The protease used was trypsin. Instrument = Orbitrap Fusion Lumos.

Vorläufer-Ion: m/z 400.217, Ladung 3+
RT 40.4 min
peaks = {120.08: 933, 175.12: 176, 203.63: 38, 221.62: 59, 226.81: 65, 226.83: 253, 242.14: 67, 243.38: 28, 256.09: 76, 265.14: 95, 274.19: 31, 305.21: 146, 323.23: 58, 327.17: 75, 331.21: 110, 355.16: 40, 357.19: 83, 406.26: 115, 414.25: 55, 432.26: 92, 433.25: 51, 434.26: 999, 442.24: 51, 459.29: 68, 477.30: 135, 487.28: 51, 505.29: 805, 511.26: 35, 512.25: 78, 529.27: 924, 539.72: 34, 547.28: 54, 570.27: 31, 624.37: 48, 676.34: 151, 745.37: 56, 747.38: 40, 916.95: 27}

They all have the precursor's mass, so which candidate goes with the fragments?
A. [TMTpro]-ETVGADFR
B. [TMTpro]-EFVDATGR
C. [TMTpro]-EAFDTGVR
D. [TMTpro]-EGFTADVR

C fits best.

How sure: very high
Assignments:
120.08,imm F
175.12,y1
265.14,y5-H2O++
274.19,y2
305.21,whole tag
331.21,y3
406.26,a1
414.25,y4-H2O
432.26,y4
434.26,b1
477.30,a2
487.28,b2-H2O
505.29,b2
529.27,y5-H2O
547.28,y5
624.37,a3
676.34,y6-H2O
747.38,y7-H2O